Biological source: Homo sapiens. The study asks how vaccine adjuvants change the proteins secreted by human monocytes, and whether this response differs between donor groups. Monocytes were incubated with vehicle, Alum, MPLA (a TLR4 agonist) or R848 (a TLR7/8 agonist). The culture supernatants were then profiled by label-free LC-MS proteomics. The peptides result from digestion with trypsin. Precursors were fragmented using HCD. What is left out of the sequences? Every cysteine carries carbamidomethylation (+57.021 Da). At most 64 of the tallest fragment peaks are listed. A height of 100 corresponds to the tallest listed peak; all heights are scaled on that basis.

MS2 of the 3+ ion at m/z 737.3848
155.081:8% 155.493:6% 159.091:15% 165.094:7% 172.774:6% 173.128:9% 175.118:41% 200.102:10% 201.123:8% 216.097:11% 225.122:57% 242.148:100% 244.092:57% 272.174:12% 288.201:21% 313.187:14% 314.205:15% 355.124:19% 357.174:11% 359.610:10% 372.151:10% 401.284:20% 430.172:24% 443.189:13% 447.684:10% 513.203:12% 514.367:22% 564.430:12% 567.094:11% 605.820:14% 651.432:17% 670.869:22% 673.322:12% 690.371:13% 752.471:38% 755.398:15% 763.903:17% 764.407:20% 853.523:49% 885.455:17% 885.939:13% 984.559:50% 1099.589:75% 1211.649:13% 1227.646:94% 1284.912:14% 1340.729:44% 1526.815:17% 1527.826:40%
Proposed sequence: LQAQN(deam)QWLQDMTTHLILR
Certainty: 60%
Other contenders: LQAQNQ(deam)WLQDMTTHLILR 35%
Peak identities (top candidate):
242.148  b2
1227.646  y10
1099.589  y9
225.122  b2-NH3
244.092  int QN(deam)
984.559  y8
853.523  y7
1340.729  y11
175.118  y1
752.471  y6
430.172  int N(deam)QW
514.367  y4
670.869  y11(2+)
288.201  y2
401.284  y3
764.407  y12(2+) 13C
651.432  y5
1526.815  y12
763.903  y12(2+)
885.455  y14(2+)
159.091  imm W
755.398  y12-NH3(2+)
313.187  b3
605.820  y10-NH3(2+)
443.189  int QAQN(deam)
357.174  int LQD
216.097  int QN(deam)-CO
372.151  int QN(deam)Q
200.102  int QA